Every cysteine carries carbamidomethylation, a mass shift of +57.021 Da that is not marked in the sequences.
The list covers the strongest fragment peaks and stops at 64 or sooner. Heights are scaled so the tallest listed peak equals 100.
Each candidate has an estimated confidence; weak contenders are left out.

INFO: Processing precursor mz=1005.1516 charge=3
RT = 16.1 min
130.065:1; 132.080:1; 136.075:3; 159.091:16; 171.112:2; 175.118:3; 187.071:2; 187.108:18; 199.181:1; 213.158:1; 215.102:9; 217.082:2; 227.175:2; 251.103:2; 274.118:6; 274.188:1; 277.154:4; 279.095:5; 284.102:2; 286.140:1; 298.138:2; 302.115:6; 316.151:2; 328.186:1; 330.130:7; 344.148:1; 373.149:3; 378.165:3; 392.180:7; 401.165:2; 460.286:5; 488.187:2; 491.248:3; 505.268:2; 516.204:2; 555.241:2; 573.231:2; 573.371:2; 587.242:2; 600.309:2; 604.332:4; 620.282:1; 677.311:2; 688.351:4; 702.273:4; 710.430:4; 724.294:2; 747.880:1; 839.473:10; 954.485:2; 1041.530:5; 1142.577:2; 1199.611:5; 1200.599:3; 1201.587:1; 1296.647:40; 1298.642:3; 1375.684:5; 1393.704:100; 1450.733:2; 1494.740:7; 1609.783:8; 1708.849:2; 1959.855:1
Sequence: DVDWGEVDYLIVDTPPGTSDEHLSVVR
Probability correct: 0.99
Elemental formula: C133H201N33O47
Error: -0.8 ppm
Intensity explained: 92%
Annotation:
130.065:1 <?>; 132.080:1 <?>; 136.075:3 <imm. Y>; 159.091:16 <imm. W>; 171.112:2 <?>; 175.118:3 <y1>; 187.071:2 <GE internal>; 187.108:18 <a2>; 199.181:1 <LI-CO internal>; 213.158:1 <IV internal>; 215.102:9 <b2>; 217.082:2 <DT internal>; 227.175:2 <LI internal>; 251.103:2 <DY-CO internal>; 274.118:6 <DW-CO internal>; 274.188:1 <y2>; 277.154:4 <YL internal>; 279.095:5 <DY internal>; 284.102:2 <?>; 286.140:1 <GEV internal>; 298.138:2 <VDT-H2O internal>; 302.115:6 <DW internal>; 316.151:2 <VDT internal>; 328.186:1 <IVD internal>; 330.130:7 <b3>; 344.148:1 <EVD internal>; 373.149:3 <WGE internal>; 378.165:3 <VDY internal>; 392.180:7 <DYL internal>; 401.165:2 <GEVD internal>; 460.286:5 <y4>; 488.187:2 <?>; 491.248:3 <VDYL internal>; 505.268:2 <DYLI internal>; 516.204:2 <b4>; 555.241:2 <PPGTSD internal>; 573.231:2 <b5>; 573.371:2 <y5>; 587.242:2 <?>; 600.309:2 <y11 2+>; 604.332:4 <?>; 620.282:1 <?>; 677.311:2 <?>; 688.351:4 <y13-H2O 2+>; 702.273:4 <b6>; 710.430:4 <y6>; 724.294:2 <?>; 747.880:1 <y14 2+>; 839.473:10 <y7>; 954.485:2 <y8>; 1041.530:5 <y9>; 1142.577:2 <y10>; 1199.611:5 <y11>; 1200.599:3 <?>; 1201.587:1 <?>; 1296.647:40 <y12>; 1298.642:3 <?>; 1375.684:5 <y13-H2O>; 1393.704:100 <y13>; 1450.733:2 <?>; 1494.740:7 <y14>; 1609.783:8 <y15>; 1708.849:2 <y16>; 1959.855:1 <?>

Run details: Digest: trypsin. Instrument: Orbitrap Fusion Lumos.